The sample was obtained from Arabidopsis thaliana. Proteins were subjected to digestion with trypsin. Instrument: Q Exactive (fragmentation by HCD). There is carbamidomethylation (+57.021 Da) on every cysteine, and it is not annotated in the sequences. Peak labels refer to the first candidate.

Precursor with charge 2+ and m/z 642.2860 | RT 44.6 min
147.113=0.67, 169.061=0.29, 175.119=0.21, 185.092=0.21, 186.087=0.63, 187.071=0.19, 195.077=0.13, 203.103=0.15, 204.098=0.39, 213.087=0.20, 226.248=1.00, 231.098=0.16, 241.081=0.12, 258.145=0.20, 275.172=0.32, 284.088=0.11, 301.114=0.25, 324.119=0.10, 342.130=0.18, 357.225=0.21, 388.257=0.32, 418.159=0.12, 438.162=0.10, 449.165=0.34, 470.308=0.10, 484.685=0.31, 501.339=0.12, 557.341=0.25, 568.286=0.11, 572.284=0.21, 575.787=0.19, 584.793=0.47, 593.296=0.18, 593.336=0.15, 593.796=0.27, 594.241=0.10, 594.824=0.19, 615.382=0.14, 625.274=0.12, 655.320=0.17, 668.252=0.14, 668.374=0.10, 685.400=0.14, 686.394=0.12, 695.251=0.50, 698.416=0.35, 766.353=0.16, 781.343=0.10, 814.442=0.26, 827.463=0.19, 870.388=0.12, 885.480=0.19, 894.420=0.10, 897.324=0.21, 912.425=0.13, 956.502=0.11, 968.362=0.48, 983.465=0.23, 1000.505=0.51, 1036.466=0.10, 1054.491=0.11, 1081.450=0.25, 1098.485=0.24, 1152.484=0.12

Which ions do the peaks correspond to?
y1+ +R 175.12
y4+ +LLS(ph) 568.29
y5+ +S 655.32
y7+ +EQ 912.43
y8+ +A 983.47
y9+ +D 1098.49
b2+ +GQ 186.09
b3+ +D 301.11
y3-H3PO4+ 357.23
y4-H3PO4+ 470.31
y5-H3PO4+ 557.34
y6-H3PO4+ 685.40
y6-NH3+ 766.35
y7-H3PO4+ 814.44
y7-H2O+ 894.42
y8-H3PO4+ 885.48
y9-H3PO4+ 1000.51
y9-NH3+ 1081.45
b2-NH3+ 169.06
b3-NH3+ 284.09
precursor-H3PO4++ 593.30

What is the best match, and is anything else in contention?
GQDAEQSLLS(ph)R, probability 0.99

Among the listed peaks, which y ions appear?
y1, y4, y5, y7, y8 and y9.

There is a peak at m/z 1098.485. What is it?
The annotation at m/z 1098.485 is y9+, which stands for the last 9 residues (DAEQSLLSR), charge 1+.